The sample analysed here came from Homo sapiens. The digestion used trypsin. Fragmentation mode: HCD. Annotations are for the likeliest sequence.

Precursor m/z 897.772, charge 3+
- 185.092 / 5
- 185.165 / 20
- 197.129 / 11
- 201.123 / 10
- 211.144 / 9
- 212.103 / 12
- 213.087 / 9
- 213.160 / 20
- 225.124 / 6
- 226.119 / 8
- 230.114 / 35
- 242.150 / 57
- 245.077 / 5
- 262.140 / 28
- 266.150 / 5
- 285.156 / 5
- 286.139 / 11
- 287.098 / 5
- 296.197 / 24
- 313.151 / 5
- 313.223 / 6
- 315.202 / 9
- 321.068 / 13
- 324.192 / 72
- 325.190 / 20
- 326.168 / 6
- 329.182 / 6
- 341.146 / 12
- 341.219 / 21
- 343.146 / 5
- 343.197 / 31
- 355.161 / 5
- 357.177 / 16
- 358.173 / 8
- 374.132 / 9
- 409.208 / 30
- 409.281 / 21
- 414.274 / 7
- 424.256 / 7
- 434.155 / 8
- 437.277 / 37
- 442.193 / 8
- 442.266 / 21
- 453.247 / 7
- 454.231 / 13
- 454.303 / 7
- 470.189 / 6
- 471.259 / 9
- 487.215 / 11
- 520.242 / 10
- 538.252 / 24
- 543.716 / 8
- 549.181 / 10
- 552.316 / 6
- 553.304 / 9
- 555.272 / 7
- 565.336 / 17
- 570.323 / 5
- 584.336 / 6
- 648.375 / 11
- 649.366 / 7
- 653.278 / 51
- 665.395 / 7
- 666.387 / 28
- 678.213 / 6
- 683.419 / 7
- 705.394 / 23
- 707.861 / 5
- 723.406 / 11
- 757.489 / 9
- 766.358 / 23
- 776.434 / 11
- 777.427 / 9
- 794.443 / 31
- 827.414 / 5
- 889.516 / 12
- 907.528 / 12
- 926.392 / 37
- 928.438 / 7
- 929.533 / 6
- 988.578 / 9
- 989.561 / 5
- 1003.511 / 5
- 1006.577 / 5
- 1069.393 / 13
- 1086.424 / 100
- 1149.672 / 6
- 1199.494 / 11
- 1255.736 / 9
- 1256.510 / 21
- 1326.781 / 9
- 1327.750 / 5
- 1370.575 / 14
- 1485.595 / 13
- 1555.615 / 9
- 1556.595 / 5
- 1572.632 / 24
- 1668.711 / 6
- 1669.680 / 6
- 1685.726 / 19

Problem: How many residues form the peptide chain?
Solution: 24 amino acid residues.

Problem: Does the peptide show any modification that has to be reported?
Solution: Yes. What should be reported: cyclisation to pyroglutamate on the N-terminus, carbamidomethylation on C17 and carbamidomethylation on C18.

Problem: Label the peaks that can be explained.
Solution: 262.140 y2, 409.208 y3, 538.252 y4, 653.278 y5, 766.358 y6, 926.392 y7, 1086.424 y8, 543.716 y8++, 1199.494 y9, 1370.575 y11, 1485.595 y12, 1572.632 y13, 1685.726 y14, 225.124 b2, 324.192 b3, 437.277 b4, 565.336 b5, 666.387 b6, 723.406 b7, 794.443 b8, 907.528 b9, 520.242 y4-H2O, 1069.393 y8-NH3, 1555.615 y13-NH3, 1668.711 y14-NH3, 648.375 b6-H2O, 649.366 b6-NH3, 705.394 b7-H2O, 776.434 b8-H2O, 889.516 b9-H2O, 988.578 b10-H2O, 989.561 b10-NH3, 197.129 a2, 296.197 a3, 409.281 a4, 185.165 internal LV-CO, 201.123 internal LS, 212.103 internal QT-H2O, 213.160 internal LV, 230.114 internal QT, 242.150 internal LQ, 245.077 internal DE, 285.156 internal NGI, 287.098 internal DNG, 321.068 internal C(+57.02)C(+57.02), 325.190 internal LQT-H2O, 341.219 internal VLQ, 343.197 internal LQT, 358.173 internal QTGA, 374.132 internal SDNG, 434.155 internal IC(+57.02)C(+57.02), 442.266 internal VLQT, 454.303 internal LVLQ, 549.181 internal C(+57.02)C(+57.02)ID

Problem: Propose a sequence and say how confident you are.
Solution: (-17.03)-QLVLQTGALVLSDNGIC(+57.02)C(+57.02)IDEFDK - confident